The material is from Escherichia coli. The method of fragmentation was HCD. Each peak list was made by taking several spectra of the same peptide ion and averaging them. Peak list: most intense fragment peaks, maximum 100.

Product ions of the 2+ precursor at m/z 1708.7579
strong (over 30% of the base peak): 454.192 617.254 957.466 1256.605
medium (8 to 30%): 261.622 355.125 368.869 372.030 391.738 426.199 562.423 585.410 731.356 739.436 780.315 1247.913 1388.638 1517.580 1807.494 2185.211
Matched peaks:
m/z 1256.61: y12
m/z 617.25: b5
m/z 957.47: y9
m/z 454.19: b4
m/z 426.20: a4
m/z 731.36: y7
m/z 780.32: b6
m/z 355.13: b3
Interpretation: Q(pyro)ENVYYYITTLNEN(deam)YHMPAMPEGAEEGIR
Assignment confidence: possible
Also possible: Q(pyro)ENVYYYITTLN(deam)ENYHMPAMPEGAEEGIR [possible]
Protein match: Pyruvate dehydrogenase E1 component (aceE, P0AFG8) | Species: Escherichia coli